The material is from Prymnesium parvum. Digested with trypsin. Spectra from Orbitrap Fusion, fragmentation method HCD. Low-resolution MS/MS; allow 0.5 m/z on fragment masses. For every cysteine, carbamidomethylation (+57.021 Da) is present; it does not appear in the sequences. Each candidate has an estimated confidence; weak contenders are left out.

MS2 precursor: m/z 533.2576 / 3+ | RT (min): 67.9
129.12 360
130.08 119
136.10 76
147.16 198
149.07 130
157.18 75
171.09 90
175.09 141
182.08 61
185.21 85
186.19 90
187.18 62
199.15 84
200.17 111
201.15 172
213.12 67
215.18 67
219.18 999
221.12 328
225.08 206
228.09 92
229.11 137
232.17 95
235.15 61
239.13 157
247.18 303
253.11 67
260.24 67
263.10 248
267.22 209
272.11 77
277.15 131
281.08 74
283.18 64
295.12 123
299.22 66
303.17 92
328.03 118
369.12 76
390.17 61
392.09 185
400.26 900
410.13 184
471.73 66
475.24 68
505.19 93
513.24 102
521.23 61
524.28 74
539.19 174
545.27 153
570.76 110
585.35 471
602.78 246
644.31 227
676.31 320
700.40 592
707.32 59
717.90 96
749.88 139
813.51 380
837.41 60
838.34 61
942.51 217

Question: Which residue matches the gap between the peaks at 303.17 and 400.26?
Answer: It works out to 97.09, which fits proline (P) (residue mass 97.05).

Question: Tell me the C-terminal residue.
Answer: R, arginine.

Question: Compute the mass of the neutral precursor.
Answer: 1596.751 Da, where the mass equals 3 times (m/z − 1.00728).

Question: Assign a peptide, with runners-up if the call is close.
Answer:
  VFFDM(+15.99)EIDGKPAGR	secure

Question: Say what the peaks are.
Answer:
175.09  y1+
232.17  y2+
303.17  y3+
400.26  y4+
585.35  y6+
700.40  y7+
813.51  y8+
942.51  y9+
471.73  y9++
545.27  y10++
602.78  y11++
676.31  y12++
749.88  y13++
247.18  b2+
157.18  y1-H2O+
215.18  y2-NH3+
229.11  b2-H2O+
219.18  a2+

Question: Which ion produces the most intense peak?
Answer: m/z 219.18, ion a2+, the first 2 residues (VF), charge 1+, minus CO.

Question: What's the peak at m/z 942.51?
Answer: Assignment for m/z 942.51: y9+, i.e. the last 9 residues (EIDGKPAGR), charge 1+.